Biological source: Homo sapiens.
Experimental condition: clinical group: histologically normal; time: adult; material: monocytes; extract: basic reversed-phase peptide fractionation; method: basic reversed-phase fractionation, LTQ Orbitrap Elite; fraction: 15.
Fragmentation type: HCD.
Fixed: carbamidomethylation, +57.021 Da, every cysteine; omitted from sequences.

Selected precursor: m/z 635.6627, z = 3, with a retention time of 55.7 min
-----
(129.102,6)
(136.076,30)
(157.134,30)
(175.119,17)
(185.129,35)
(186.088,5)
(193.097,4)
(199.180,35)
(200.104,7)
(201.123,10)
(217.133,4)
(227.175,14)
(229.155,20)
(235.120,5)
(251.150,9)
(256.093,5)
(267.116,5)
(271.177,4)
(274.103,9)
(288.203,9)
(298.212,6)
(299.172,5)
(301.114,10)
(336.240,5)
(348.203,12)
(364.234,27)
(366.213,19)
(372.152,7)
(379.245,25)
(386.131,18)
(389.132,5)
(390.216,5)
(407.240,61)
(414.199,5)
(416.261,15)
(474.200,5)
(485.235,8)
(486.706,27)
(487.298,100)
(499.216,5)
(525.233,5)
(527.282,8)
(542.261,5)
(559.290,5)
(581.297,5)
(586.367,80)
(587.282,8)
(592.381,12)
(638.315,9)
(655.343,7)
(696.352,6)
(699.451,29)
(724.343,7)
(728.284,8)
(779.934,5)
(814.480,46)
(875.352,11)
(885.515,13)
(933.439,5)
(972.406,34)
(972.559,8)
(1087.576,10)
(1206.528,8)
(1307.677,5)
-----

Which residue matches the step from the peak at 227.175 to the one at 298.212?
The difference is 71.037, which corresponds to alanine (A), residue mass 71.037.

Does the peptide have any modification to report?
No reportable modification.

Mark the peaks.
[(175.119, "y1"), (288.203, "y2"), (416.261, "y3"), (487.298, "y4"), (586.367, "y5"), (699.451, "y6"), (814.480, "y7"), (885.515, "y8"), (1087.576, "y10"), (227.175, "b2"), (298.212, "b3"), (527.282, "b5"), (655.343, "b7"), (933.439, "b9"), (1206.528, "b12"), (271.177, "y2-NH3"), (581.297, "b6-NH3"), (638.315, "b7-NH3"), (199.180, "a2"), (186.088, "internal NA"), (200.104, "internal AQ"), (256.093, "internal DSA-H2O"), (274.103, "internal DSA"), (299.172, "internal VAQ"), (301.114, "internal ADN"), (372.152, "internal ADNA"), (389.132, "internal DSAD"), (414.199, "internal IADN"), (136.076, "imm Y")]

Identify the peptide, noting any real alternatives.
  IIADNAGYDSADLVAQLR: 99%
Another precursor seems to contribute: ALLPFDNLHDD/2 at m/z 635.31, with b2 185.129, y3 386.131, y4 499.216, y6 728.284, y7 875.352, y8 972.406